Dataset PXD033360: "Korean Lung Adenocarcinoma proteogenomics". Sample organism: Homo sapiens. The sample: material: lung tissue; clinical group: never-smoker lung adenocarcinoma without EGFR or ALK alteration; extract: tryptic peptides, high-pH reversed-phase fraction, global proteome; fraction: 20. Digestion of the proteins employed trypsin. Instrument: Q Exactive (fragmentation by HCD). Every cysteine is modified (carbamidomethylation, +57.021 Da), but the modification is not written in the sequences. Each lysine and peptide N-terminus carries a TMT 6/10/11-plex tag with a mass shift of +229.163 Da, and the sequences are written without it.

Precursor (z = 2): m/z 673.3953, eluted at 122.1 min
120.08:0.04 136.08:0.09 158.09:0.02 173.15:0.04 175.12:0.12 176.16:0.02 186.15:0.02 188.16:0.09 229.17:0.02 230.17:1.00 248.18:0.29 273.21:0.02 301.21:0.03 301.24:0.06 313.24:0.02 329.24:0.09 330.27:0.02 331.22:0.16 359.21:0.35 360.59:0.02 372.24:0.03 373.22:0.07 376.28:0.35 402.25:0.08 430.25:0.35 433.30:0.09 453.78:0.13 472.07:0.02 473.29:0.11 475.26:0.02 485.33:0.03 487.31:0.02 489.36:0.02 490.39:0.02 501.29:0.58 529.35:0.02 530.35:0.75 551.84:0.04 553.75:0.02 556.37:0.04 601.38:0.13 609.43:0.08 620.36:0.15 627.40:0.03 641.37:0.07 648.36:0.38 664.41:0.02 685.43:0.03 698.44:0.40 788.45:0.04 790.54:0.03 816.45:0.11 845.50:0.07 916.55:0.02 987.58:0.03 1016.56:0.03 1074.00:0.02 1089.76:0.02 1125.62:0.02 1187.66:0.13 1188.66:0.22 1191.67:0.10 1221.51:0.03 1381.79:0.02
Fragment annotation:
120.08,imm(F)
230.17,tag ion
331.22,a(1)
359.21,b(1)
376.28,y(1)
402.25,a(2)
430.25,b(2)
433.30,y(2)
473.29,a(3)
501.29,b(3)
530.35,y(3)
601.38,y(4)
620.36,a(4)
648.36,b(4)
698.44,y(5)
788.45,a(6)
816.45,b(6)
845.50,y(6)
916.55,y(7)
987.58,y(8)
ID: EAAFPAPGK - near certain, 99%
Error: -3.5 ppm
Cleavages seen: 8 of 8
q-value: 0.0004
Protein: DENN domain-containing protein 2D (DENND2D, Q9H6A0)
Residues: 193-201
Stretches of unproven order: none